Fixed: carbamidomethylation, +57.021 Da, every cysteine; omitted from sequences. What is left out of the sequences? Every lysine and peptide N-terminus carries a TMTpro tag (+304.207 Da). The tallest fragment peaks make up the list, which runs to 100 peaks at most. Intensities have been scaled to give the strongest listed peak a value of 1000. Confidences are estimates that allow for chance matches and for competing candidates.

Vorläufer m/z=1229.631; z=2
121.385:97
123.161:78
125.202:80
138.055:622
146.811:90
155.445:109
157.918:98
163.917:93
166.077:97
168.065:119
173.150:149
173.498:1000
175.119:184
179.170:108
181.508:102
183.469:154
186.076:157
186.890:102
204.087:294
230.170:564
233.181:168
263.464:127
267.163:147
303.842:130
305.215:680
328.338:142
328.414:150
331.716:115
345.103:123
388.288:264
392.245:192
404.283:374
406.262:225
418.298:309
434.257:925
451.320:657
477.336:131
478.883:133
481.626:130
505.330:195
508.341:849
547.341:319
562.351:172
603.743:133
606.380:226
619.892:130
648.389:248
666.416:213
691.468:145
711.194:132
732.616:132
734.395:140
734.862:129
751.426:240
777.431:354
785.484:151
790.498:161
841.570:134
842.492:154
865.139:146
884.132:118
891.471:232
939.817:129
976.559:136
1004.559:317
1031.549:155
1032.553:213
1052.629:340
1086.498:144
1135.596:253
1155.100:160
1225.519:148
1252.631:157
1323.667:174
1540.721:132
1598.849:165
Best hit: EITENLMATGDLDQDGK, 99%
Modified residues: only the fixed ones
Molecular formula: C91[13C]14H174N22[15N]4O38S
Share of listed intensity explained: 35%
Bonds covered: 11 of 16
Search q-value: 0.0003
From protein: Lymphocyte cytosolic protein 1 (Lcp1, A0A8I6G984)
Species: Rattus norvegicus
Precursor neutral mass: 2457.247 Da
Peaks accounted for: y1+ = 451.320, y2+ = 508.341, y4+ = 751.426, y9+ = 1252.631, y10+ = 1323.667, b1+ = 434.257, b2+ = 547.341, b3+ = 648.389, b4+ = 777.431, b5+ = 891.471, b6+ = 1004.559, b7+ = 1135.596, y4-NH3+ = 734.395, a1+ = 406.262, a6+ = 976.559, tag ion = 305.215

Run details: The sample material stems from Rattus norvegicus. Sample details: material: whole brain. Proteolysis was carried out with trypsin. The instrument was Orbitrap Fusion, and the fragmentation method was HCD.